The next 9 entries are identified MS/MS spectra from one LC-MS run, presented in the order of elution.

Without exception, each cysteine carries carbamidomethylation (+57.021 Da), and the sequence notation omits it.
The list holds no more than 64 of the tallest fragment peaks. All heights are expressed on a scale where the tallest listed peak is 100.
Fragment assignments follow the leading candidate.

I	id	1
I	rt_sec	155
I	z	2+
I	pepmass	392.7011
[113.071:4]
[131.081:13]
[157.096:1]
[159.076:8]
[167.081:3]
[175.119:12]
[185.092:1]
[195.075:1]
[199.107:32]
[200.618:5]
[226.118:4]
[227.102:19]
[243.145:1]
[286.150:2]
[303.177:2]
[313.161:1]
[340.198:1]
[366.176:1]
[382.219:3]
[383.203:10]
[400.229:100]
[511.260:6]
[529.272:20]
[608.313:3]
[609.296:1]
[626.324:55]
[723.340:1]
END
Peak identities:
  400.229 y3+
  626.324 y5+
  199.107 internal PE-CO
  529.272 y4+
  227.102 internal PE
  131.081 a2+
  175.119 y1+
  383.203 y3-NH3+
  159.076 b2+
  511.260 y4-H2O+
  226.118 internal PQ
  382.219 y3-H2O+
  608.313 y5-H2O+
  167.081 internal SP-H2O
  286.150 y2-NH3+
  303.177 y2+
  157.096 internal SP-CO
  609.296 y5-NH3+
  185.092 internal SP
Ranking: {"ASPEPQR": 0.99}
PTMs: none; Formula: C32H53N11O12; Bond coverage: 5 of 6; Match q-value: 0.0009

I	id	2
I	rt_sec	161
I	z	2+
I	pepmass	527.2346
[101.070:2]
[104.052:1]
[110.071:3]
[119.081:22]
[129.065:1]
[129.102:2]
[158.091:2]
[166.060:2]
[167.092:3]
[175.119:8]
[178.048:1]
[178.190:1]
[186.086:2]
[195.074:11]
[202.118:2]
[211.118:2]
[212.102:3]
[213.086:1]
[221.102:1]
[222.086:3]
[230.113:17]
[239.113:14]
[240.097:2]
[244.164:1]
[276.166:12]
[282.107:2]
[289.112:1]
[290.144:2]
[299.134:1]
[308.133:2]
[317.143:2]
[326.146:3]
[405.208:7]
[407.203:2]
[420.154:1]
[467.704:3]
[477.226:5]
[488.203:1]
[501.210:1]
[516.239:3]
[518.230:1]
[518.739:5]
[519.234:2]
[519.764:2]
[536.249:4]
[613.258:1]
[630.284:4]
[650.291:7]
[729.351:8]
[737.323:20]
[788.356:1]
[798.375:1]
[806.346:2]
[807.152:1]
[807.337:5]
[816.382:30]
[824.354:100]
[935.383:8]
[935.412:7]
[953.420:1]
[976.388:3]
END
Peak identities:
  824.354 y7+
  737.323 y6+
  230.113 b2+
  276.166 y2+
  175.119 y1+
  935.383 y8-NH3+
  650.291 y5+
  405.208 y3+
  536.249 y4+
  467.704 y8-H2O++
  212.102 b2-H2O+
  317.143 b3+
  202.118 a2+
  101.070 Imm-Q
  806.346 y7-H2O+
  158.091 y1-NH3+
  420.154 internal SSNM
  213.086 b2-NH3+
  289.112 internal SSN
  104.052 Imm-M
  299.134 b3-H2O+
Ranking: {"TQSSNMETR": 0.99}
PTMs: none; Formula: C39H68N14O18S; Bond coverage: 7 of 8; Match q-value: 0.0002

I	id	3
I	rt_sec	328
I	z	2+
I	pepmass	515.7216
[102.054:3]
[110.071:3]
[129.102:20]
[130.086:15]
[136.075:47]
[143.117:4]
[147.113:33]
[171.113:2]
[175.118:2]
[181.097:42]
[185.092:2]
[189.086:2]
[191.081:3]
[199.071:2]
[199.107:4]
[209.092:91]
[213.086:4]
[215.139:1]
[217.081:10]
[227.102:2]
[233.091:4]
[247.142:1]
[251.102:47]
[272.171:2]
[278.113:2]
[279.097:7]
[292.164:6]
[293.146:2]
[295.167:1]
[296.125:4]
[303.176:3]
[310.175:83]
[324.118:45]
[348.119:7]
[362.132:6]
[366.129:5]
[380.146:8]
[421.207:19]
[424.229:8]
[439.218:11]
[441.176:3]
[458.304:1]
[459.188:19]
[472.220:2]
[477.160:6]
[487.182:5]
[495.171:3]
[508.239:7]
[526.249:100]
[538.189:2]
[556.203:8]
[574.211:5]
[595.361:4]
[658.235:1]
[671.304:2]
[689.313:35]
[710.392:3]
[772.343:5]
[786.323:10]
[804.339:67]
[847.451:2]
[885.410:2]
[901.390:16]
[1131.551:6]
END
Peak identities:
  526.249 y4+
  209.092 b2-H2O+
  310.175 y2+
  804.339 y6+
  251.102 internal YS
  136.075 Imm-Y
  324.118 b3-H2O+
  689.313 y5+
  147.113 y1+
  129.102 y1-H2O+
  421.207 y3-H2O+
  901.390 y7+
  130.086 y1-NH3+
  439.218 y3+
  217.081 internal SE
  786.323 y6-H2O+
  380.146 internal YSE
  348.119 internal DYS-H2O
  508.239 y4-H2O+
  279.097 internal DY
  292.164 y2-H2O+
  362.132 internal YSE-H2O
  487.182 b4-H2O+
  366.129 internal DYS
  574.211 b5-H2O+
  213.086 internal PD
  199.107 a2+
  233.091 internal YS-H2O
  495.171 internal DYSE
  102.054 a1+
  671.304 y5-H2O+
  189.086 internal SE-CO
  199.071 internal SE-H2O
  185.092 internal PD-CO
  293.146 y2-NH3+
  227.102 b2+
Ranking: {"EPDYSEYK": 0.99}
PTMs: none; Formula: C46H63N9O18; Bond coverage: 7 of 7; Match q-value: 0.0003

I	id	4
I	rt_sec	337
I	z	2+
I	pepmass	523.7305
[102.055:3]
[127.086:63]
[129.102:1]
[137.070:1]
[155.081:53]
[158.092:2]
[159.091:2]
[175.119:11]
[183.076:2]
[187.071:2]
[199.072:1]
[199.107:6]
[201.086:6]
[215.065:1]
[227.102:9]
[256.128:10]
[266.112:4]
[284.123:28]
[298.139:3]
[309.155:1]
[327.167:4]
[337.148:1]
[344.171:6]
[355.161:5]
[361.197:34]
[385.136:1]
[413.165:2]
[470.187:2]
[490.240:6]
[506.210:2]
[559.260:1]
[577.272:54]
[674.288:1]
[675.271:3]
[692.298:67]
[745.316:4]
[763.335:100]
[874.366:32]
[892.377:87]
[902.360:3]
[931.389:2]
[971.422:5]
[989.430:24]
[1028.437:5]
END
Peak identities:
  763.335 y6+
  892.377 y7+
  692.298 y5+
  127.086 a2+
  577.272 y4+
  155.081 b2+
  361.197 y2+
  874.366 y7-H2O+
  284.123 b3+
  989.430 y8+
  175.119 y1+
  256.128 a3+
  227.102 internal PE
  344.171 y2-NH3+
  199.107 internal PE-CO
  490.240 y3+
  201.086 internal EA
  355.161 b4+
  971.422 y8-H2O+
  266.112 b3-H2O+
  327.167 a4+
  102.055 Imm-E
  298.139 internal PEA
  675.271 y5-NH3+
  183.076 internal EA-H2O
  470.187 b5+
  159.091 Imm-W
  413.165 internal PEAD
  187.071 internal AD
  158.092 y1-NH3+
  559.260 y4-H2O+
  674.288 y5-H2O+
  337.148 b4-H2O+
  137.070 b2-H2O+
Ranking: {"GPEADSEWR": 0.99}
PTMs: none; Formula: C44H63N13O17; Bond coverage: 8 of 8; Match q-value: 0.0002

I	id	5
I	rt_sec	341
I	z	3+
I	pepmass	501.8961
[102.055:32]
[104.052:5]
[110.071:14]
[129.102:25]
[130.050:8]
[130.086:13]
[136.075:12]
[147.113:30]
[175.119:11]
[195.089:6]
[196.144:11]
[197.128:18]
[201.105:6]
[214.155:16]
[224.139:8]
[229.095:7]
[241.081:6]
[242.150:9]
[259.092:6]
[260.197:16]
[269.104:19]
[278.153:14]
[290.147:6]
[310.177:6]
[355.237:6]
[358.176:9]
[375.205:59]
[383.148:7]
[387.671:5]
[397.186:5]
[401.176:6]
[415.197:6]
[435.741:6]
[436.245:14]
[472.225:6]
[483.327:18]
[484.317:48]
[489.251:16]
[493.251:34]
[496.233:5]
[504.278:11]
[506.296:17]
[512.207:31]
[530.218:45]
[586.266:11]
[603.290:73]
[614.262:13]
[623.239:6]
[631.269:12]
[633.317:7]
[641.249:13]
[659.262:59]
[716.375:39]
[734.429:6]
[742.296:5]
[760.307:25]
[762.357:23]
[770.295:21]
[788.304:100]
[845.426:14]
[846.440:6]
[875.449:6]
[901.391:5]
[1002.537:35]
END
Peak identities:
  788.304 b6+
  603.290 y5+
  375.205 y3+
  659.262 b5+
  530.218 b4+
  716.375 y6+
  102.055 a1+
  512.207 b4-H2O+
  147.113 y1+
  129.102 y1-H2O+
  760.307 a6+
  770.295 b6-H2O+
  489.251 y4+
  845.426 y7+
  278.153 y2+
  641.249 b5-H2O+
  130.086 y1-NH3+
  631.269 a5+
  586.266 y5-NH3+
  358.176 y3-NH3+
  229.095 internal NN
  241.081 internal EE-H2O
  401.176 internal RED
  259.092 internal EE
  472.225 y4-NH3+
  415.197 b3+
  397.186 b3-H2O+
  901.391 b7+
  104.052 Imm-M
Ranking: {"EREDEELNNPMK": 0.99}
PTMs: none; Formula: C60H98N18O25S; Bond coverage: 9 of 11; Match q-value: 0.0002

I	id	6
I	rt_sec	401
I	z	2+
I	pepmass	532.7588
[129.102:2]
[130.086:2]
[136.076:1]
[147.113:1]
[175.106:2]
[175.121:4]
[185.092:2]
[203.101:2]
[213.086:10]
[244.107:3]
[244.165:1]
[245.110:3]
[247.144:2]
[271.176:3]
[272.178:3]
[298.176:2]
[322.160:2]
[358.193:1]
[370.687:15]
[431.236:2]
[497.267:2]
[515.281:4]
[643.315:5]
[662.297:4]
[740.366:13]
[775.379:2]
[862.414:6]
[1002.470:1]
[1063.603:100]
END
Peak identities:
  862.414 y8+
  662.297 y6+
  245.110 y2-NH3+
  130.086 y1-NH3+
  185.092 b2-H2O+
  129.102 y1-H2O+
  775.379 y7+
  203.101 b2+
  175.106 a2+
  147.113 y1+
  358.193 y3-NH3+
Ranking: {"TTSLGDDLDK": 0.90}
PTMs: none; Formula: C43H73N11O20; Bond coverage: 4 of 9; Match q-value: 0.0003

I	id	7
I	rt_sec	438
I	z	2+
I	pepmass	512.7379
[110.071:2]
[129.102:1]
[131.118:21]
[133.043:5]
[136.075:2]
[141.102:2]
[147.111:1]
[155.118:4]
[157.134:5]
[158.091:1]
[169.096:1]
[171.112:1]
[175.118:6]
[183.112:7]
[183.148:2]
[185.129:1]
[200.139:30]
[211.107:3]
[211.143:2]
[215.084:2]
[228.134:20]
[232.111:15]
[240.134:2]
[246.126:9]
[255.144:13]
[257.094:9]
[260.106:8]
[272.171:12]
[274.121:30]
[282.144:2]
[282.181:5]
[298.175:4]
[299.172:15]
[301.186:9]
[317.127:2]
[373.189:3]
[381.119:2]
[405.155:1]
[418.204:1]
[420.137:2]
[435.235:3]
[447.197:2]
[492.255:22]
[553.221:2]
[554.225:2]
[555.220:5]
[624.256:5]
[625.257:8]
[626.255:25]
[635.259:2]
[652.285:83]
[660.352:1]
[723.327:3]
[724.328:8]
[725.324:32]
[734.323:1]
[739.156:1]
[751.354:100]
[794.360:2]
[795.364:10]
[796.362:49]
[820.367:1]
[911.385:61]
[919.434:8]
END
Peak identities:
  751.354 y6+
  652.285 y5+
  911.385 y7+
  274.121 b2+
  492.255 y4+
  232.111 internal CV-CO
  255.144 y2-NH3+
  272.171 y2+
  246.126 a2+
  260.106 internal CV
  175.118 y1+
  133.043 Imm-C(cam)
  435.235 y3+
  373.189 b3+
  317.127 internal VCG
  136.075 Imm-Y
  381.119 internal CGY
  420.137 internal CVC
  635.259 y5-NH3+
  418.204 y3-NH3+
  734.323 y6-NH3+
  158.091 y1-NH3+
Ranking: {"ICVCGYPR": 0.99}
PTMs: only the fixed ones; Formula: C43H69N13O12S2; Bond coverage: 7 of 7; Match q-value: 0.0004

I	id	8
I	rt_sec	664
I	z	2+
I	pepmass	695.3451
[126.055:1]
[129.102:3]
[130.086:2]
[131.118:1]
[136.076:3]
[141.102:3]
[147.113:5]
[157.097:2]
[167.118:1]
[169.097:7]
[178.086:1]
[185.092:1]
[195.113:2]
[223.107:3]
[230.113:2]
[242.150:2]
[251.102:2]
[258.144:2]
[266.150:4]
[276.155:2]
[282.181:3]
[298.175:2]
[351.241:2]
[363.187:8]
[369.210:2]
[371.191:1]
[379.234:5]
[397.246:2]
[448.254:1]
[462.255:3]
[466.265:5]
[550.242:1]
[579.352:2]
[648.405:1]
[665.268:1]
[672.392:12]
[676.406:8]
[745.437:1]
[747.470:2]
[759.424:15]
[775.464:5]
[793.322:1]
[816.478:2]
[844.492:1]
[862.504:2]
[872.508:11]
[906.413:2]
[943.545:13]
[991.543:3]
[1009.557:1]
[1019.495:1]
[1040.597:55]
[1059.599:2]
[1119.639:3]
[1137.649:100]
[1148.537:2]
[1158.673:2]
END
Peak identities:
  466.265 b4-H2O+
  147.113 y1+
  129.102 y1-H2O+
  579.352 b5-H2O+
  130.086 y1-NH3+
  242.150 b2+
  1148.537 y9+
  906.413 y7+
  1019.495 y8+
  550.242 y4+
  793.322 y6+
  665.268 y5+
  371.191 b3+
Ranking: {"LQELLQDCGWK": 0.90}
PTMs: only the fixed ones; Formula: C61H96N16O19S; Bond coverage: 7 of 10; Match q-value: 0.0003

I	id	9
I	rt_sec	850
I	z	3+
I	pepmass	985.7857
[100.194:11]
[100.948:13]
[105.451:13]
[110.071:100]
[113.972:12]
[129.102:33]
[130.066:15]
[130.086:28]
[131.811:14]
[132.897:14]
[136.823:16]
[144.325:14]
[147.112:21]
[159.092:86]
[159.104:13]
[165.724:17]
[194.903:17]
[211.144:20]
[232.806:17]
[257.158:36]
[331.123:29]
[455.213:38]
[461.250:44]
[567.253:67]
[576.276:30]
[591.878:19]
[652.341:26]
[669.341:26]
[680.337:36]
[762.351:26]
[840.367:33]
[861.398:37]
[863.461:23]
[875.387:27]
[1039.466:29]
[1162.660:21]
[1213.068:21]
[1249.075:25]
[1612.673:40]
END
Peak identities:
  110.071 Imm-H
  159.092 Imm-W
  567.253 b6+
  461.250 y3+
  1612.673 b15+
  257.158 y2-H2O+
  680.337 b7+
  129.102 y1-H2O+
  840.367 b8+
  576.276 y4+
  1039.466 b19-NH3++
  331.123 b4+
  130.086 y1-NH3+
  875.387 b16++
  762.351 y5+
  652.341 a7+
  147.112 y1+
Ranking: {"ADSGVHLCVIDDSNEHMLTVWDWQK": 0.90}
PTMs: only the fixed ones; Formula: C128H191N35O42S2; Bond coverage: 10 of 24; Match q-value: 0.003

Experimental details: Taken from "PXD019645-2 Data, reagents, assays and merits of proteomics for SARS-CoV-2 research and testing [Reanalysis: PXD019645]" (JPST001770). Proteins were proteolysed with trypsin. Acquisition was done on Orbitrap Fusion Lumos.